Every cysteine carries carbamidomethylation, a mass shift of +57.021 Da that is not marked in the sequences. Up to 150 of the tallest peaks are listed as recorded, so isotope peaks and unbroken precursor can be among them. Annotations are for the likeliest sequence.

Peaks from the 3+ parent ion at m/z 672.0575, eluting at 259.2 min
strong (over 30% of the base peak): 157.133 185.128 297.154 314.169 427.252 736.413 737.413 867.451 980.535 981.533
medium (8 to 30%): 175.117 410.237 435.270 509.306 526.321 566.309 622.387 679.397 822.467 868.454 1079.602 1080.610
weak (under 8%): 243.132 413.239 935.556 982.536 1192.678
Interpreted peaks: 175.12 [y1], 435.27 [y3], 566.31 [y4], 679.40 [y5], 736.41 [y6], 867.45 [y7], 980.54 [y8], 1079.60 [y9], 1192.68 [y10], 185.13 [b2], 314.17 [b3], 427.25 [b4], 526.32 [b5], 822.47 [b8], 935.56 [b9], 157.13 [a2], 243.13 [int(LE)], 297.15 [int(PAQ)], 410.24 [int(PAQL)], 509.31 [int(PAQLV)], 622.39 [int(PAQLVL)], 737.41 [y6 M+1], 868.45 [y7 M+1], 981.53 [y8 M+1], 982.54 [y8 M+2], 1080.61 [y9 M+1]
Candidates, best first:
  ALELVPAQLVLMGLMFLR, 0.99
Modified residues: none | Formula: C94H160N22O22S2 | Theoretical neutral mass: 2013.1519 Da | Precursor error: -0.6 ppm | Share of listed intensity explained: 100% | Backbone bonds with an ion: 13 of 17 | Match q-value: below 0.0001 | Source protein: UPF0502 protein PP_2442 (PP_2442, Q88K50) | Position in protein: 93-110 | Measured neutral mass: 2013.151 Da | Residues whose order the peaks leave open: A1-L2, P6-Q8, F16-L17

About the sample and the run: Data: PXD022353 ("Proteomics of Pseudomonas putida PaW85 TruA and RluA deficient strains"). Source species: Pseudomonas putida KT2440. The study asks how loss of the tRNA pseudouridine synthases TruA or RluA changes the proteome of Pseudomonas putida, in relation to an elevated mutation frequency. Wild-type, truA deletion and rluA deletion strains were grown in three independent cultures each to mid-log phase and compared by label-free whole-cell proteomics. Proteins were cut into peptides with trypsin. The data come from LTQ Orbitrap XL.